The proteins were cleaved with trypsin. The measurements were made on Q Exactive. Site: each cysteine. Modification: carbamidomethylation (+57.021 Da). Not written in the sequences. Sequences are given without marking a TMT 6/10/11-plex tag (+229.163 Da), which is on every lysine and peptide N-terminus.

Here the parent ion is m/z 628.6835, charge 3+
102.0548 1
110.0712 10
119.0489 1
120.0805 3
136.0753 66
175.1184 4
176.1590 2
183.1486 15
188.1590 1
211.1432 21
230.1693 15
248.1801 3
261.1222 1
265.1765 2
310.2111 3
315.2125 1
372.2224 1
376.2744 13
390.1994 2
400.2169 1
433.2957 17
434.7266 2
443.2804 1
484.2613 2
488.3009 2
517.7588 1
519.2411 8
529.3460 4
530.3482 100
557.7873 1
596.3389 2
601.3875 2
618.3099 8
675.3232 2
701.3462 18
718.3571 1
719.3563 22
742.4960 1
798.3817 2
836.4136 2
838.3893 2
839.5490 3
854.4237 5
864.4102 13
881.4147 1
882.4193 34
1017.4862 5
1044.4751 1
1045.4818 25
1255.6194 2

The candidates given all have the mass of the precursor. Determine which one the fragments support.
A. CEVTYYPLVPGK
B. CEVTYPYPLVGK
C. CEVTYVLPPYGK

The peptide is CEVTYYPLVPGK (A). Matched b and y ions by option: 13 for A, 8 for B and 7 for C.

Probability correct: 0.99
Peaks accounted for: {"376.2744": "y1", "433.2957": "y2", "530.3482": "y3", "315.2125": "y4 2+", "742.4960": "y5", "839.5490": "y6", "390.1994": "b1", "519.2411": "b2", "618.3099": "b3", "719.3563": "b4", "882.4193": "b5", "1045.4818": "b6", "1255.6194": "b8", "701.3462": "b4-H2O", "864.4102": "b5-H2O", "854.4237": "a5", "1017.4862": "a6", "183.1486": "internal-PL-CO", "211.1432": "internal-PL", "261.1222": "internal-YP", "310.2111": "internal-PLV", "102.0548": "imm E", "136.0753": "imm Y", "230.1693": "whole tag"}